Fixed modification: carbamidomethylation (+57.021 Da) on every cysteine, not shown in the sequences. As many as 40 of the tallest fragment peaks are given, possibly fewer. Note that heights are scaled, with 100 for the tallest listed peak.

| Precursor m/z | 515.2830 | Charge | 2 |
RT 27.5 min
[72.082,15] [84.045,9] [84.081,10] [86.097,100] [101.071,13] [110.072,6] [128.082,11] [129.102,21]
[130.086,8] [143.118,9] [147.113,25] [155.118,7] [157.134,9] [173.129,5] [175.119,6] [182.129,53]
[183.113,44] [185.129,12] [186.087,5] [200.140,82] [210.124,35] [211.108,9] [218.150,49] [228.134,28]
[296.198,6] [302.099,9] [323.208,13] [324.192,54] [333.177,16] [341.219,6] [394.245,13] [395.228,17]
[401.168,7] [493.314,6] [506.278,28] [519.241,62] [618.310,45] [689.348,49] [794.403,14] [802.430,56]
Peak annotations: {"147.113": "y1 +K", "218.150": "y2 +A", "333.177": "y3 +D", "519.241": "y5 +GE", "618.310": "y6 +V", "689.348": "y7 +A", "802.430": "y8 +L", "228.134": "b2 +QV", "341.219": "b3 +L", "129.102": "y1-H2O", "130.086": "y1-NH3", "210.124": "b2-H2O", "211.108": "b2-NH3", "323.208": "b3-H2O", "324.192": "b3-NH3", "394.245": "b4-H2O", "395.228": "b4-NH3", "493.314": "b5-H2O", "794.403": "b8-H2O", "101.071": "a1", "200.140": "a2", "506.278": "precursor-H2O^2", "157.134": "int(LA-CO)", "185.129": "int(LA)", "302.099": "int(GED)", "401.168": "int(VGED)", "72.082": "V immonium", "84.045": "E-H2O immonium", "84.081": "K-NH3 immonium", "86.097": "L/I immonium"}
Proposed sequence: QVLAVGEDAK [confident, 99%]
PTMs: none; Formula: C44H76N12O16; Monoisotopic mass: 1028.5502 Da; Backbone bonds with an ion: 7 of 9; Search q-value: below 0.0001; Protein: Cell shape-determining protein MreB (mreB, A1B9A4); Taxon: Paracoccus denitrificans

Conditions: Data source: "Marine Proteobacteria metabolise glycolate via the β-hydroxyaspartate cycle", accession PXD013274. Material from Paracoccus denitrificans PD1222 was analysed. Experimental condition: strain: PD1222; material: cells; time: mid-exponential phase; extract: SDS lysate, tryptic peptides (SP3). For digestion, trypsin was used. The measurements were made on Q Exactive.